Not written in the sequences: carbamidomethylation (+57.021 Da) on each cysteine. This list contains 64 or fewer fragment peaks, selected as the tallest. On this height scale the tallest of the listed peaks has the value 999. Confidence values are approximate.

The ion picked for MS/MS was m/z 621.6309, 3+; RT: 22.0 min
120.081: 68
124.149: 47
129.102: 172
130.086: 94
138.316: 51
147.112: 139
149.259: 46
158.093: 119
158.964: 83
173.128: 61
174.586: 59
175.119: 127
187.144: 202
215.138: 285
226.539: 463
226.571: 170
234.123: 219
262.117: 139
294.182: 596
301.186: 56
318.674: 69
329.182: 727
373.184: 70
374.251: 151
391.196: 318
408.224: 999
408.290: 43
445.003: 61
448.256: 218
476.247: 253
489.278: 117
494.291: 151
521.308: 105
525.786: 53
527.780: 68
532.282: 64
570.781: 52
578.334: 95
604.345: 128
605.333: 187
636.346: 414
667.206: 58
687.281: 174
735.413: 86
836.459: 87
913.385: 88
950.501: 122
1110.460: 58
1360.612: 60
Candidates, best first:
1) NAYHSNPENTVFDAKR: 0.99
Monoisotopic mass: 1861.8707 Da | Error: +0.1 ppm | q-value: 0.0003 | Source protein: non-chaperonin molecular chaperone ATPase (FOMPIDRAFT_1054958, S8DPM8) | Protein positions: 101-116 | Residues the ladder does not order: N1-N6, P7-E8, A14-K15
Matched peaks: 120.08 [imm F] | 158.09 [a2] | 175.12 [y1] | 318.67 [y5^2] | 374.25 [y3] | 489.28 [y4] | 636.35 [y5] | 687.28 [b6] | 735.41 [y6] | 836.46 [y7] | 913.39 [b8] | 950.50 [y8] | 1110.46 [b10-18]

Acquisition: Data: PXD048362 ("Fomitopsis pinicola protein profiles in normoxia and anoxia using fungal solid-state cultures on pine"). The biological source of the sample is Fomitopsis pinicola. Enzyme used for proteolysis: trypsin. For these measurements the instrument was Orbitrap Exploris 480.